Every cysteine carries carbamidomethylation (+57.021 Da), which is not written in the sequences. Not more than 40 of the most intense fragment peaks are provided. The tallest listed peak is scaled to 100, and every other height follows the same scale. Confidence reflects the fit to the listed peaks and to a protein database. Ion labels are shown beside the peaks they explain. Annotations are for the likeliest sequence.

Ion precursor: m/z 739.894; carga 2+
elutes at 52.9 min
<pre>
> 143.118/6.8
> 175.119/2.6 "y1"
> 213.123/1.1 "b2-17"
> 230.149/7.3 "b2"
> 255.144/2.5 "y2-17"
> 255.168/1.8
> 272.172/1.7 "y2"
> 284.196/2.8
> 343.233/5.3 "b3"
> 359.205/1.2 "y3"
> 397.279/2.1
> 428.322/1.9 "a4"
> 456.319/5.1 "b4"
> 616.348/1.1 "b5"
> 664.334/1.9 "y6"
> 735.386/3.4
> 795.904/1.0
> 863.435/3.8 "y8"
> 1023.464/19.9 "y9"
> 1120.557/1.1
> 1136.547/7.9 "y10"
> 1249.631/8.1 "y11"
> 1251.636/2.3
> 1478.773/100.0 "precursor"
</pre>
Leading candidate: SK(+14.02)LICQATGFSPR (prob. 0.90)
Modified residues: methylation on K2
Elemental formula: C64H107N19O19S
Share of listed intensity explained: 89%
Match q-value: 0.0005
Measured neutral mass: 1477.773 Da
Order taken from the database: S1-K2, Q6-A7, T8-F10

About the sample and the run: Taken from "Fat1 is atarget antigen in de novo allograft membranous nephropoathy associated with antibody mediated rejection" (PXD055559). The sample under study is from Homo sapiens. Recorded for this sample: material: kidney allograft glomeruli (laser-microdissected, FFPE). Cleavage enzyme: trypsin. The mass spectrometer used for acquisition was Q Exactive.